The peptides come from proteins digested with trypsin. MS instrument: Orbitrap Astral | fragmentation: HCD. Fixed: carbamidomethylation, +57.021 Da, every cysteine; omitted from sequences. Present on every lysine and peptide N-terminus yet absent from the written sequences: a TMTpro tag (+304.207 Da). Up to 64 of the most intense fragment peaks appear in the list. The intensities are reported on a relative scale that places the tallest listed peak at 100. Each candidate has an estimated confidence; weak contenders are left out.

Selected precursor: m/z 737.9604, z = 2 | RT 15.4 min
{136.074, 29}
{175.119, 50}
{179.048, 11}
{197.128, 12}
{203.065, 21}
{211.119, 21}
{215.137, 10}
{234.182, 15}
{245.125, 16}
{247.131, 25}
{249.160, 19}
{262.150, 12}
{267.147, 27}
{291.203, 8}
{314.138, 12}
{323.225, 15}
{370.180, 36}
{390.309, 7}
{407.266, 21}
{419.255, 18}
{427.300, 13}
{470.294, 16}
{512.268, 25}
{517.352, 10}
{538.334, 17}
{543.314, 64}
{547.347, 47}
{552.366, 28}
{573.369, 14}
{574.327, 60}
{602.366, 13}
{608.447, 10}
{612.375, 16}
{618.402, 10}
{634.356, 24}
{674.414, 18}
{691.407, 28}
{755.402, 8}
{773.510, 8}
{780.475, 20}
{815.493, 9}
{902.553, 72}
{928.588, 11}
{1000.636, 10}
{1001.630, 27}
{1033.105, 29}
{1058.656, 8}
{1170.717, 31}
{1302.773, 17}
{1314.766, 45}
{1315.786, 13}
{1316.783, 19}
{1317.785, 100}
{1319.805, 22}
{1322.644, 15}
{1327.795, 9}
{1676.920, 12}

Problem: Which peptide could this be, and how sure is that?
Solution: LEILEVLVSR (0.99)

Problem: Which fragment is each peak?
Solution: y1 at 175.12; y2-NH3 at 245.13; y2 at 262.15; a1 at 390.31; b2 at 547.35; y5 at 573.37; b4 at 773.51; y7 at 815.49; b5 at 902.55; y8 at 928.59; b6 at 1001.63